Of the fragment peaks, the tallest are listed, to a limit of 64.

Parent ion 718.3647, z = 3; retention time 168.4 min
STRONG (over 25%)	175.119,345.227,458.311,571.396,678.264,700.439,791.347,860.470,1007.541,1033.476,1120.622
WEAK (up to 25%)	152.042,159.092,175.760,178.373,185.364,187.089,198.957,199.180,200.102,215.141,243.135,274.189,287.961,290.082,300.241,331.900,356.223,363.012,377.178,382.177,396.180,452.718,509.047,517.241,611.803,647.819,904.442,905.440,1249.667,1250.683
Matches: {"M(+15.99)MAAQEILELFC(+57.02)ELIAVR": "75%", "MM(+15.99)AAQEILELFC(+57.02)ELIAVR": "25%"}
The site of the modification is ambiguous.
Labelled peaks (best match): 175.119: y1, 200.102: internal AQ, 215.141: internal EI-CO, 243.135: internal EI, 274.189: y2, 290.082: internal C(+57.02)E, 345.227: y3, 356.223: internal EIL, 458.311: y4, 571.396: y5, 678.264: b6, 700.439: y6, 791.347: b7, 860.470: y7, 1007.541: y8, 1033.476: b9, 1120.622: y9, 1249.667: y10

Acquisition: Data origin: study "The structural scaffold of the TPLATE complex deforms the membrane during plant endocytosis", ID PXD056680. Species sampled: Arabidopsis thaliana. Digestion protease: trypsin.